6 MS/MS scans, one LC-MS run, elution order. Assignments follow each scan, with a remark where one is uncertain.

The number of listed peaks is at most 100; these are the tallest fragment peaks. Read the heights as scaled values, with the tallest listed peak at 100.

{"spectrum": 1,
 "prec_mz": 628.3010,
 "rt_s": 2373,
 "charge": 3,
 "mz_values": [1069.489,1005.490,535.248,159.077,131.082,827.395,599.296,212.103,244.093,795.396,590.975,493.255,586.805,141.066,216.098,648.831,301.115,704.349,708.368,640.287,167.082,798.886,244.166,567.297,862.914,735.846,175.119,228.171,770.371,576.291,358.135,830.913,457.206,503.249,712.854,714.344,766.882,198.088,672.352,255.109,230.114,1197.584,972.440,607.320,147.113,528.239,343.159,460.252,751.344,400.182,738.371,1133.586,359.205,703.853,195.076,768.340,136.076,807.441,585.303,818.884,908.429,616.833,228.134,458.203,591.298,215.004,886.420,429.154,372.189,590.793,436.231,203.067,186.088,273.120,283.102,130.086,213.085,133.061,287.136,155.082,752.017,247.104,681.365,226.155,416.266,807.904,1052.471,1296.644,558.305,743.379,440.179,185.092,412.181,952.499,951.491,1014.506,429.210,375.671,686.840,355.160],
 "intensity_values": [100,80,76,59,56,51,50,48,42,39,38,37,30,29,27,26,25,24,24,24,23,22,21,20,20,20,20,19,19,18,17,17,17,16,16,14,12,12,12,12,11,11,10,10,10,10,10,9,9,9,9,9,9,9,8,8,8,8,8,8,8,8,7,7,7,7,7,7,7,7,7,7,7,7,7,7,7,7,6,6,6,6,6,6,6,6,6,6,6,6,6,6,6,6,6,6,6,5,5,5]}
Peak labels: y(1) +R = 175.119 | y(4) +GGF = 436.231 | y(5) +G = 493.255 | y(6) +M[Oxidation] = 640.287 | y(7) +Q = 768.340 | y(9) +GF = 972.440 | y(10) +P = 1069.489 | y(10)++ = 535.248 | y(11) +K = 1197.584 | y(11)++ = 599.296 | y(12) +V = 1296.644 | y(12)++ = 648.831 | y(13)++ +Q = 712.854 | y(14)++ +N[Deamidated] = 770.371 | y(15)++ +G = 798.886 | y(16)++ +G = 827.395 | y(17)++ +A = 862.914 | b(2) +AS = 159.077 | b(3) +A = 230.114 | b(4) +G = 287.136 | y(6)-CH4SO = 576.291 | y(10)-CH4SO = 1005.490 | y(10)-NH3 = 1052.471 | y(10)-CH4SO++ = 503.249 | y(11)-CH4SO = 1133.586 | y(11)-CH4SO++ = 567.297 | y(12)-CH4SO++ = 616.833 | y(13)-NH3++ = 704.349 | y(14)-CH4SO++ = 738.371 | y(15)-CH4SO++ = 766.882 | y(16)-CH4SO++ = 795.396 | y(16)-NH3++ = 818.884 | y(17)-CH4SO++ = 830.913 | b(2)-H2O = 141.066 | b(3)-H2O = 212.103 | a(2) = 131.082 | internal PG = 155.082 | internal AGG = 186.088 | internal SAG-H2O = 198.088 | internal SAG = 216.098 | internal KP = 226.155 | internal QV = 228.134 | internal VK = 228.171 | internal N[Deamidated]Q = 244.093 | internal SAGG = 273.120 | internal GN[Deamidated]Q = 301.115 | internal N[Deamidated]QV = 343.159 | internal GGN[Deamidated]Q = 358.135 | internal GN[Deamidated]QV = 400.182
Proposed sequence: ASAGGN[Deamidated]QVKPGFQM[Oxidation]GGGFR (prob. 0.80); or ASAGGNQ[Deamidated]VKPGFQM[Oxidation]GGGFR (prob. 0.20)

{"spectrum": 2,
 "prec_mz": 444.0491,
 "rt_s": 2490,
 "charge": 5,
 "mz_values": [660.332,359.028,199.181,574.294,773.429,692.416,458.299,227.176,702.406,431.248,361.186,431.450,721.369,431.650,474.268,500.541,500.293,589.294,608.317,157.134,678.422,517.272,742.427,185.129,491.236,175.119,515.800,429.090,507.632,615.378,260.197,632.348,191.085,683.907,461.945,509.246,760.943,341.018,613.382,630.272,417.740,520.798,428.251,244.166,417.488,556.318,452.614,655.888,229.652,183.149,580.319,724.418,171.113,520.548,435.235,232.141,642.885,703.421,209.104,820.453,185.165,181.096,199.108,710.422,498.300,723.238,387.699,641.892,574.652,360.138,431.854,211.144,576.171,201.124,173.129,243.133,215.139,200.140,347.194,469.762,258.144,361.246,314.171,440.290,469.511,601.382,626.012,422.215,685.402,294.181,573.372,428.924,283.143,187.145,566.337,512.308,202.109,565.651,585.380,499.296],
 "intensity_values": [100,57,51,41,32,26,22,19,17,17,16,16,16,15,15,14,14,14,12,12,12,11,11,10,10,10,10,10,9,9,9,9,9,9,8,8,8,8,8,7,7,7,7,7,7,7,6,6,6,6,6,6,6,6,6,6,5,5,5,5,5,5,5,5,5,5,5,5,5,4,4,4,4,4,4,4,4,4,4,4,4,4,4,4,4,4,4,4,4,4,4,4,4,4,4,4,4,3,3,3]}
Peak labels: none made
Proposed sequence: unknown

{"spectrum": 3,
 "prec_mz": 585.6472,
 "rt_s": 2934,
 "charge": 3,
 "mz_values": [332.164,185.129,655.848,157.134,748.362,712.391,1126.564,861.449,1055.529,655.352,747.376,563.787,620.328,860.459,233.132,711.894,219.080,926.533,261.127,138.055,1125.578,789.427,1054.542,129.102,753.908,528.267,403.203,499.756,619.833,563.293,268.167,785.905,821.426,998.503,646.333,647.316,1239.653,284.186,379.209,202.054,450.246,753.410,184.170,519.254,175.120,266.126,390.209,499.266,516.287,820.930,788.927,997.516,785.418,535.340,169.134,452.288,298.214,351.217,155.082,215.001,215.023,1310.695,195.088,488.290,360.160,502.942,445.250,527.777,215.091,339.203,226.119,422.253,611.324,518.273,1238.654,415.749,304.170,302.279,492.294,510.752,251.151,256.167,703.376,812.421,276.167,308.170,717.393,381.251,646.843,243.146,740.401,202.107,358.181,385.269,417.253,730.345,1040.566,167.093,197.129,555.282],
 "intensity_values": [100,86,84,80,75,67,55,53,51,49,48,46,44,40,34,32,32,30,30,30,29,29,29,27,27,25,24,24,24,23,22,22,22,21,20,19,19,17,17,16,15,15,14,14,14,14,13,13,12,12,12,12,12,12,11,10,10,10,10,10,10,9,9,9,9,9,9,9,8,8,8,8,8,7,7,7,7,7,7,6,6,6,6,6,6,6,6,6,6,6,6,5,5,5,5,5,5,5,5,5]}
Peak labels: y(1) +R = 175.120 | y(2) +T = 276.167 | y(3) +N = 390.209 | y(4) +Q[Deamidated] = 519.254 | y(5) +Q = 647.316 | y(6) +T = 748.362 | y(7) +L = 861.449 | y(8) +H = 998.503 | y(8)++ = 499.756 | y(9) +G = 1055.529 | y(9)++ = 528.267 | y(10) +A = 1126.564 | y(10)++ = 563.787 | y(11) +I = 1239.653 | y(11)++ = 620.328 | y(12) +A = 1310.695 | y(12)++ = 655.848 | y(13)++ +L = 712.391 | y(14)++ +M[Oxidation] = 785.905 | y(15)++ +A = 821.426 | b(2) +IA = 185.129 | b(3) +M[Oxidation] = 332.164 | b(4) +L = 445.250 | b(5) +A = 516.287 | y(6)-H2O = 730.345 | y(11)-H2O++ = 611.324 | y(12)-H2O++ = 646.843 | y(13)-H2O++ = 703.376 | y(14)-CH4SO++ = 753.908 | y(15)-CH4SO++ = 789.427 | y(15)-H2O++ = 812.421 | b(3)-CH4SO = 268.167 | b(4)-CH4SO = 381.251 | b(5)-CH4SO = 452.288 | a(2) = 157.134 | a(3) = 304.170 | a(4) = 417.253 | a(5) = 488.290 | internal GH-CO = 167.093 | internal GH = 195.088 | internal AM[Oxidation] = 219.080 | internal M[Oxidation]L-CO = 233.132 | internal HL = 251.151 | internal AIA = 256.167 | internal M[Oxidation]L = 261.127 | internal AGH = 266.126 | internal LAI = 298.214 | internal GHL = 308.170 | internal IAGH = 379.209 | internal AM[Oxidation]LA = 403.203
Proposed sequence: IAM[Oxidation]LAIAGHLTQQ[Deamidated]NTR (prob. 0.70); or IAM[Oxidation]LAIAGHLTQ[Deamidated]QNTR (prob. 0.25)

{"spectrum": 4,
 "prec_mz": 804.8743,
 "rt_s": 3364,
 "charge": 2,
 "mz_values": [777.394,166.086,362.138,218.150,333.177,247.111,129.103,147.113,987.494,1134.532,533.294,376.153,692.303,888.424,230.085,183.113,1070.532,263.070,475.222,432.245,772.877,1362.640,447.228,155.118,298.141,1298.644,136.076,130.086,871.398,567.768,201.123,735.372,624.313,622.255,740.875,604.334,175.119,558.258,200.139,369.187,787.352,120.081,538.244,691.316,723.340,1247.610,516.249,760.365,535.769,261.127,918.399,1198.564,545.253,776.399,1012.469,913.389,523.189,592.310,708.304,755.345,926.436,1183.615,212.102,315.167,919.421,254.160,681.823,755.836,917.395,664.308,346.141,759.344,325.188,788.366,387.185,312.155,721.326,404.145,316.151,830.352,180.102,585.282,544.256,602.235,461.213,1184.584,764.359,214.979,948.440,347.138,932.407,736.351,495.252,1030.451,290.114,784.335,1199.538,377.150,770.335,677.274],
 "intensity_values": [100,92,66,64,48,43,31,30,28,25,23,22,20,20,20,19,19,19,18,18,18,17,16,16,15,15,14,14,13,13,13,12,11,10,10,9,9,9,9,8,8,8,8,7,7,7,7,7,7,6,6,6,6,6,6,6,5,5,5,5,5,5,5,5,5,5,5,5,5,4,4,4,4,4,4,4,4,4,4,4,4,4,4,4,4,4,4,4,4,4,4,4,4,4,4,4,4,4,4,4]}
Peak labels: y(1) +K = 147.113 | y(2) +A = 218.150 | y(3) +D = 333.177 | y(4) +V = 432.245 | y(5) +T = 533.294 | y(6) +A = 604.334 | y(7) +M = 735.372 | y(10) +M[Dioxidation]VH = 1134.532 | y(10)++ = 567.768 | y(11) +L = 1247.610 | y(11)++ = 624.313 | y(12) +D = 1362.640 | y(12)++ = 681.823 | y(13)++ +M[Oxidation] = 755.345 | b(2) +VM[Oxidation] = 247.111 | b(3) +D = 362.138 | b(4) +L = 475.222 | y(1)-H2O = 129.103 | y(1)-NH3 = 130.086 | y(2)-H2O = 200.139 | y(2)-NH3 = 201.123 | y(3)-H2O = 315.167 | y(3)-NH3 = 316.151 | y(13)-CH4SO++ = 723.340 | b(2)-CH4SO = 183.113 | b(3)-CH4SO = 298.141 | a(4) = 447.228 | prec-CH4SO++ = 772.877 | internal M[Oxidation]DL = 376.153 | internal ATVD = 387.185
Proposed sequence: VM[Oxidation]DLM[Dioxidation]VHMATVDAK (prob. 0.85); or anything else (prob. 0.15)

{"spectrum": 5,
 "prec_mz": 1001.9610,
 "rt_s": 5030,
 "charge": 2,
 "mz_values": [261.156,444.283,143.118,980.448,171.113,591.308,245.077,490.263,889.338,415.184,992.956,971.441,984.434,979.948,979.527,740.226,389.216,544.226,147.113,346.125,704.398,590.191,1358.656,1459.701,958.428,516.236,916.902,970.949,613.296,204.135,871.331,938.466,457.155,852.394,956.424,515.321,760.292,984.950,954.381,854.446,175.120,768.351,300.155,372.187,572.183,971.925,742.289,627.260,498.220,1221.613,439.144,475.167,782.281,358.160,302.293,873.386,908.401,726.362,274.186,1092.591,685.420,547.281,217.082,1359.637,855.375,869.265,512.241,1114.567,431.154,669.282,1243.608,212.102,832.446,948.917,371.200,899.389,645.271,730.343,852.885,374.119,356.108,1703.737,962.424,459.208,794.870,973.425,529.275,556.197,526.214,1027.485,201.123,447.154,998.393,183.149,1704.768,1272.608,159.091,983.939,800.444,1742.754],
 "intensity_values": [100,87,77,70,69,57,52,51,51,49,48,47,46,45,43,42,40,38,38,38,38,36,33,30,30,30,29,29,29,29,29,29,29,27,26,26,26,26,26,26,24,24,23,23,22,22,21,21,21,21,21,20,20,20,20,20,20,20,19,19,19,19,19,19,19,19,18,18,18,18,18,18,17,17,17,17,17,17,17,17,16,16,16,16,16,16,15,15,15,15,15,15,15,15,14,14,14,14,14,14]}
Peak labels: y(1) +K = 147.113 | y(2) +G = 204.135 | y(3) +G = 261.156 | y(4) +Q = 389.216 | y(5) +T = 490.263 | y(6) +T = 591.308 | y(7) +L = 704.398 | y(8) +Q = 832.446 | y(9) +F = 979.527 | y(10) +I = 1092.591 | y(11) +E[Cation:Na] = 1243.608 | y(12) +D = 1358.656 | y(13) +T = 1459.701 | y(13)++ = 730.343 | y(14)++ +E = 794.870 | y(15)++ +D = 852.394 | y(16)++ +E = 916.902 | b(2) +GI = 171.113 | b(3) +E = 300.155 | b(4) +D = 415.184 | b(5) +E = 544.226 | b(6) +T = 645.271 | b(7) +D = 760.292 | b(15) = 1742.754 | y(4)-NH3 = 372.187 | y(16)-NH3++ = 908.401 | b(5)-H2O = 526.214 | b(6)-H2O = 627.260 | b(7)-H2O = 742.289 | a(2) = 143.118 | prec-H2O++ = 992.956 | internal DET = 346.125 | internal EDE-H2O = 356.108 | internal IED = 358.160 | internal EDE = 374.119 | internal EDET = 475.167
Proposed sequence: GIEDETDEIFQLTTQGGK, carrying a sodium ion in place of a proton (+21.982 Da) at an undetermined site (prob. 0.90)

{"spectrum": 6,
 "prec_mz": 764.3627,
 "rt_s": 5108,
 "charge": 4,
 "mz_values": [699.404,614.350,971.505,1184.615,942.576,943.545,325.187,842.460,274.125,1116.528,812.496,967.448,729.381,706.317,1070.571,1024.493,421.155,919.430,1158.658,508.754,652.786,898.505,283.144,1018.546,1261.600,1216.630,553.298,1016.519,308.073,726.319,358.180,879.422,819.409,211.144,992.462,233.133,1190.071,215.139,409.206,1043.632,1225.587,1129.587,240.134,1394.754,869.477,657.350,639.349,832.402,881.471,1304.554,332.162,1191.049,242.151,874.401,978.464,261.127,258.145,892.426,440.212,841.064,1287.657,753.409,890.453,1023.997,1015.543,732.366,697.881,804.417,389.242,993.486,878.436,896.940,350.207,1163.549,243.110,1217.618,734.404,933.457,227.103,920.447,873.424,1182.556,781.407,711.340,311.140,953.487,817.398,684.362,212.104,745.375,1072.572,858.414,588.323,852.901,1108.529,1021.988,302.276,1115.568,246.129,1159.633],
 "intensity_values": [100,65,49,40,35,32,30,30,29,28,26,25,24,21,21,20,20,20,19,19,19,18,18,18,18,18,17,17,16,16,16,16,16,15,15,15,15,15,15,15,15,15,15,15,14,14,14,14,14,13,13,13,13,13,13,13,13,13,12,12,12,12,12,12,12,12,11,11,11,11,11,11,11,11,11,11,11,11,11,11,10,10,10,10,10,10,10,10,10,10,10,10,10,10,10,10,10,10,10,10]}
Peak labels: y(3) +FDK = 409.206 | y(8) = 878.436 | y(9) +N = 992.462 | y(10) +W[Trp->Kynurenin] = 1182.556 | y(14)++ = 852.901 | y(16)++ +TQ = 967.448 | y(17)++ +I = 1023.997 | y(19)++ +GQ = 1116.528 | y(20)++ +F = 1190.071 | y(21)++ +A = 1225.587 | y(21)+++ = 817.398 | y(22)+++ +A = 841.064 | b(2) +IC[Carbamidomethyl] = 274.125 | b(3) +M[Oxidation] = 421.155 | y(7)-H2O = 745.375 | a(2) = 246.129 | y(17)++ M+1 = 1024.493
Proposed sequence: IC[Carbamidomethyl]M[Oxidation]LAAFGQITQHFTHW[Trp->Kynurenin]NDPSGIFDK (prob. 0.40); or anything else (prob. 0.60)

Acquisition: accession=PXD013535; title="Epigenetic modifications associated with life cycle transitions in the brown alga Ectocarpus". Source species: Ectocarpus siliculosus. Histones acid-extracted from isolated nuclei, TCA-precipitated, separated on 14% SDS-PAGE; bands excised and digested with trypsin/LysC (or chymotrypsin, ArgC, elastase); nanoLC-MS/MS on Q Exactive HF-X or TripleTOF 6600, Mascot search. The sample: strain: Ec32; material: histones from isolated nuclei; extract: acid-extracted histones, SDS-PAGE gel band, protease digest. Digestion was done with trypsin. Peptides were fragmented with HCD and the spectra were recorded on Q Exactive HF-X.